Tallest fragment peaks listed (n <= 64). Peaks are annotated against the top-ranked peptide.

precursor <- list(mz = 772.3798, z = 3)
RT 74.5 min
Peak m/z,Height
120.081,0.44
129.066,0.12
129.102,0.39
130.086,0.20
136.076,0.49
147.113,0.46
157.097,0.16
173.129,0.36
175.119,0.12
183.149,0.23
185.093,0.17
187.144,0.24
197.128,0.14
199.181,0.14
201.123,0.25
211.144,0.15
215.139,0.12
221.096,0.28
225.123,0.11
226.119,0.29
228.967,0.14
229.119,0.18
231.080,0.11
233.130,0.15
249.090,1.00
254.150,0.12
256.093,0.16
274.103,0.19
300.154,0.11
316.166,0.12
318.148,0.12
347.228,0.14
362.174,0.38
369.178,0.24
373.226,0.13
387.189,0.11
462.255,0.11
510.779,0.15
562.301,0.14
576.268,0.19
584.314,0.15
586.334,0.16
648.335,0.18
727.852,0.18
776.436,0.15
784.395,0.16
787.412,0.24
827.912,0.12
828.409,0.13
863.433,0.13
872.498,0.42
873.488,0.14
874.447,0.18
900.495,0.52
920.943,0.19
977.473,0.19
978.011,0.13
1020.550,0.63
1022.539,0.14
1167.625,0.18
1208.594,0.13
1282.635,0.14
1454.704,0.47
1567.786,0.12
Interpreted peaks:
mz,ion
147.113,y1
347.228,y3
462.255,y4
648.335,y5
776.436,y6
1020.550,y8
510.779,y8 2+
1167.625,y9
584.314,y9 2+
1282.635,y10
1454.704,y12
727.852,y12 2+
1567.786,y13
784.395,y13 2+
827.912,y14 2+
863.433,y15 2+
920.943,y16 2+
977.473,y17 2+
249.090,b2
362.174,b3
129.102,y1-H2O
130.086,y1-NH3
185.093,b2-CH4SO
231.080,b2-H2O
221.096,a2
173.129,SI-CO internal
187.144,TL-CO internal
197.128,TL-H2O internal
201.123,SI internal
215.139,TL internal
229.119,LD internal
256.093,DAS-H2O internal
274.103,DAS internal
300.154,LDA internal
373.226,PFK internal
387.189,LDAS internal
120.081,imm(F)
828.409,y14 2+ M+1
Top candidate: M(ox)TLLDASIGDDFPFKWDTVK
Confidence: confident, 99%
Precursor error: -0.7 ppm; Share of listed intensity explained: 64%; Cleavages seen: 15 of 19; Order not fixed by the main ion series: M1-T2, G9-D10, P13-F14, T18-V19

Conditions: Sample conditions: organism: Metallosphaera javensis and Candidatus Micrarchaeota ARM-1; material: whole cells; treatment: co-culture with symbiont ARM-1. Peptides were produced with trypsin as the protease. For these measurements the instrument was Orbitrap Exploris 480 and fragmentation was done by HCD.